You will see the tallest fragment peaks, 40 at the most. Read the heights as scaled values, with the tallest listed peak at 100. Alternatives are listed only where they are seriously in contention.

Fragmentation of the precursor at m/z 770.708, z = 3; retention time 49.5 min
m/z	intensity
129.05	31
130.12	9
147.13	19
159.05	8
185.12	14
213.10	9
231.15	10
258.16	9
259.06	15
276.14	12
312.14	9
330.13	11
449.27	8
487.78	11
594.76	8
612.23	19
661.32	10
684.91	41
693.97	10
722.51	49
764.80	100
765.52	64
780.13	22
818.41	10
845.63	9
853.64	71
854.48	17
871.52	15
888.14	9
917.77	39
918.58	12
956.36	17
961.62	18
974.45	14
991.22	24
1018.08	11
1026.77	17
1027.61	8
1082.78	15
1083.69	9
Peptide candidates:
1. EEAFKFDGPISDRPMSNLEK (prob. 99%)
Modifications: none; Calculated monoisotopic mass: 2309.0998 Da; Share of listed intensity explained: 74%; Cleavages seen: 12 of 19; Protein match: Unconventional myosin-VIIb (Myo7b, Q99MZ6); Protein positions: 1070-1089; Species: Mus musculus; Measured neutral mass: 2309.102 Da; Termini: one end was not made by the enzyme; Stretches of unproven order: P9-D12, P14-N17
Annotated peaks: y_1-H2O 129.05, y_1 147.13, a_2 231.15, y_2-H2O 258.16, b_2 259.06, y_2 276.14, b_3-H2O 312.14, b_3 330.13, a_4 449.27, y_8++ 487.78, y_16+++ 612.23, y_17+++ 661.32, y_18+++ or y_12-H2O++ 684.91, y_12++ 693.97, y_13++ 722.51, p-H2O+++ 764.80, y_14++ 780.13, y_7 818.41, y_15++ 853.64, y_16++ 917.77, b_17++ 961.62, y_8 974.45, y_17++ 991.22, b_18++ 1018.08, y_18++ 1026.77, b_19++ 1082.78

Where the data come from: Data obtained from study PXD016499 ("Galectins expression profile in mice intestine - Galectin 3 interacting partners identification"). The analysed material came from Mus musculus. Digestion protease: trypsin. Peptides were fragmented with HCD. Fragment tolerance: 0.5 m/z.